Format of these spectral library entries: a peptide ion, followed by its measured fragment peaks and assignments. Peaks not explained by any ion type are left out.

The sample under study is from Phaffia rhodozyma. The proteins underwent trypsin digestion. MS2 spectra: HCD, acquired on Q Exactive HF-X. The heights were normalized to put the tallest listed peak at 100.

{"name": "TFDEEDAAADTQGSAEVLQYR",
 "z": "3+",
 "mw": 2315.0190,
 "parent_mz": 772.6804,
 "mz_values": [120.081, 136.076, 159.076, 175.119, 187.071, 189.087, 199.071, 201.087, 217.082, 221.128, 230.113, 242.150, 245.077, 249.123, 258.108, 270.108, 273.120, 288.119, 338.182, 344.156, 364.150, 374.118, 466.241, 493.193, 566.790, 579.325, 678.394, 790.285, 807.436, 808.300, 861.324, 878.474, 879.331, 965.505, 1022.527, 1133.559, 1134.562, 1150.583, 1251.635],
 "intensity_values": [14, 10, 8, 24, 9, 10, 10, 11, 14, 100, 14, 8, 18, 36, 12, 10, 9, 7, 33, 11, 16, 10, 37, 9, 14, 62, 44, 11, 48, 10, 13, 38, 13, 31, 85, 12, 12, 12, 9],
 "ann": ["F immonium", "Y immonium", "internal SA", "y1", "internal DA", "internal DT-28", "internal DT-18", "internal AE", "internal DT", "a2", "internal TQ", "internal LQ", "internal DE", "b2", "internal DAA", "internal ADT-18", "internal QGS", "internal ADT", "y2", "internal QGSA", "b3", "internal DEE", "y3", "b4", "y10-18(2+)", "y4", "y5", "b7-18", "y6", "b7", "b8-18", "y7", "b8", "y8", "y9", "y10-17", "y10-17 M+1", "y10", "y11"]}
ID confidence: very high

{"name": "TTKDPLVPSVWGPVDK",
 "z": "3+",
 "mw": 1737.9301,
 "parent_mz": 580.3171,
 "mz_values": [129.102, 130.086, 147.113, 185.092, 262.140, 446.224, 458.258, 492.760, 515.282, 656.361, 701.362, 755.428, 800.429, 887.462, 984.514],
 "intensity_values": [79, 30, 62, 46, 34, 63, 31, 75, 81, 83, 100, 43, 38, 57, 53],
 "ann": ["y1-18", "y1-17", "y1", "b2-18", "y2", "b4", "y4", "y9(2+)", "y5", "b6", "y6", "b7", "y7", "y8", "y9"]}
ID confidence: very high